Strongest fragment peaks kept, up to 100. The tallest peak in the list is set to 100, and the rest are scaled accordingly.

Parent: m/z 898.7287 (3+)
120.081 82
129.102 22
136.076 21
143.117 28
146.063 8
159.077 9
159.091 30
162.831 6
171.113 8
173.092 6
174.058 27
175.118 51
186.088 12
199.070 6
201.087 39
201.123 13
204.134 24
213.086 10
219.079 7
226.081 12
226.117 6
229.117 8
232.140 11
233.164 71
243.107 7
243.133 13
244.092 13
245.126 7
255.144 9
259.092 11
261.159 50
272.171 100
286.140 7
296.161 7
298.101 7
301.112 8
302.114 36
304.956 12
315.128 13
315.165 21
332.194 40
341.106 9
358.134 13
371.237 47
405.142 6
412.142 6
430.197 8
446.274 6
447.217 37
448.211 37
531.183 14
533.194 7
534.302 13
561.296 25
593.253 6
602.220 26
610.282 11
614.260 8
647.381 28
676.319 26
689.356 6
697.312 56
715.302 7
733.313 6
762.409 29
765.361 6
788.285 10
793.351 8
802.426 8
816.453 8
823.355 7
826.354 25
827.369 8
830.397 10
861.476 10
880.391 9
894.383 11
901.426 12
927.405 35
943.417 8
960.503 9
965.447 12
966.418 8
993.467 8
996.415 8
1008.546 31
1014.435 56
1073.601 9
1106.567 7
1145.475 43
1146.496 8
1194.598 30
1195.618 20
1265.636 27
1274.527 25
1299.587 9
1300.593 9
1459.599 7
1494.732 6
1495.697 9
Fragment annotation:
m/z 204.13: y2 +GK
m/z 447.22: y4 +DQ
m/z 610.28: y5 +Y
m/z 697.31: y6 +S
m/z 826.35: y7 +E
m/z 927.41: y8 +T
m/z 1014.44: y9 +S
m/z 1145.48: y10 +M
m/z 1274.53: y11 +E
m/z 1459.60: y13 +NA
m/z 261.16: b2 +LF
m/z 332.19: b3 +A
m/z 793.35: b7
m/z 880.39: b8 +S
m/z 993.47: b9 +L
m/z 1106.57: b10 +L
m/z 129.10: y1-H2O
m/z 315.17: y3-NH3
m/z 430.20: y4-NH3
m/z 593.25: y5-NH3
m/z 996.42: y9-H2O
m/z 233.16: a2
m/z 765.36: a7
m/z 301.11: DQG internal
m/z 315.13: ENA internal
m/z 405.14: ASDM internal
m/z 120.08: imm F
m/z 136.08: imm Y
Call: LFASDMQSLLENAEMSTESYDQGK
Confidence: 99%
Modifications: none; Chemical formula: C113H176N28O44S2; Monoisotopic mass: 2693.1837 Da; Bond coverage: 16 of 23; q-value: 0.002; Protein match: Nucleolar GTP-binding protein 2 (Gnl2, Q99LH1); Termini: one end was not made by the enzyme; Residues whose order the peaks leave open: L1-F2, S4-Q7, N12-A13, D21-Q22, G23-K24

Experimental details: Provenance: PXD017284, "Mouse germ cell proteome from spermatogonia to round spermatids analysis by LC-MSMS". The sample originates from Mus musculus. Recorded for this sample: material: male germ cells; fraction: fraction 1. Digestion: trypsin. Instrument: Q Exactive HF; fragmentation: HCD.